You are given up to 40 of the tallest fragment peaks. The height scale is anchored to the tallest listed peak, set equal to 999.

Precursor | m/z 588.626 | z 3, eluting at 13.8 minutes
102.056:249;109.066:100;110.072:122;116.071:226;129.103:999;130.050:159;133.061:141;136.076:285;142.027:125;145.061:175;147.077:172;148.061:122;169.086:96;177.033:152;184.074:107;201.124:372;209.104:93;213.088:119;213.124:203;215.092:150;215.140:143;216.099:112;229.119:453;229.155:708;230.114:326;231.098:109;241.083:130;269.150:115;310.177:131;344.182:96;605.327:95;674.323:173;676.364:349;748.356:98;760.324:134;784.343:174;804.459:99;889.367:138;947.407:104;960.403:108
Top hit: RSSANEDEAKAETIRS
Estimated probability: 0.90
Runners-up: none found
Modified residues: none; Molecular formula: C69H118N24O30; Bonds covered: 5 of 15; Residues the ladder does not order: R1-D7, E12-S16
Fragment assignments: 102.056 [immonium E] | 605.327 [y5] | 676.364 [y6] | 760.324 [b7] | 804.459 [y7] | 889.367 [b8] | 960.403 [b9]

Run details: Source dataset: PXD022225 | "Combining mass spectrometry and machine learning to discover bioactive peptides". The sample derives from Mus musculus. Experimental condition: material: brain; strain: C57BL/KS; genotype: Lepr db/+; health: lean control; time: age 15 weeks. Digestion enzyme: none used. Spectra were acquired by HCD fragmentation.